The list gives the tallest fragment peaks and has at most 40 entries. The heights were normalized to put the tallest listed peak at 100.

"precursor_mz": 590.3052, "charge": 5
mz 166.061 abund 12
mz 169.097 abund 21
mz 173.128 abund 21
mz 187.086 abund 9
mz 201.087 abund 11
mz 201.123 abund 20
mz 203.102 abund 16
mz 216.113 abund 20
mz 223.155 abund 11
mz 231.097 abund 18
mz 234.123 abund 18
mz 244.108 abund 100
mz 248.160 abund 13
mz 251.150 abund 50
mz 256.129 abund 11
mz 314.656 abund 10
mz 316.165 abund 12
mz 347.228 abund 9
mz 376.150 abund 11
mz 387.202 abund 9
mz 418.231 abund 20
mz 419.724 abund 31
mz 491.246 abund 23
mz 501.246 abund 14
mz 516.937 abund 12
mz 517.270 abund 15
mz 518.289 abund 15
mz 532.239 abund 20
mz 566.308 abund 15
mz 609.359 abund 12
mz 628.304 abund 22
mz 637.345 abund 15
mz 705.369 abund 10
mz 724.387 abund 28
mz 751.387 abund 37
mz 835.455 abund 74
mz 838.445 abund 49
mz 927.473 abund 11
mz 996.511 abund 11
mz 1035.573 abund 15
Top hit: LHPAFANLTEAEMIKDGLSAPLHSGAEK (90%)
PTMs: none
Elemental formula: C130H207N35O41S
Bonds covered: 10 of 27
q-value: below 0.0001
Source protein: TRAP transporter solute receptor, TAXI family (SPO2187, Q5LRE3)
Position in protein: 297-324
Protein's organism: Ruegeria pomeroyi
Residues whose order the peaks leave open: L1-H2, P3-F5, L8-E10, A11-I14, K15-L18, S19-A20, P21-L22, S24-K28
Peak annotations:
223.16,a_2
251.15,b_2
256.13,internal SAP
314.66,y_6^2
316.17,internal PAF
387.20,internal PAFA
419.72,y_8^2
491.25,y_5
501.25,internal PAFAN
566.31,b_5
628.30,y_6
637.35,b_6
705.37,y_14^2
751.39,b_7
838.45,y_8
927.47,y_18^2
996.51,y_10
Probably mixed in: VTPASFEPTIDYVVTK, 3+, precursor 589.64. Ions: b_2 201.12, y_2 248.16, y_3 347.23, y_5 609.36, y_6 724.39, y_9 1035.57

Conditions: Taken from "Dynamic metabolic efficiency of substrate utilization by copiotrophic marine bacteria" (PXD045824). The study's record names Alteromonas macleodii and Ruegeria pomeroyi DSS-3. Cleavage enzyme: trypsin. Instrument | Orbitrap Fusion.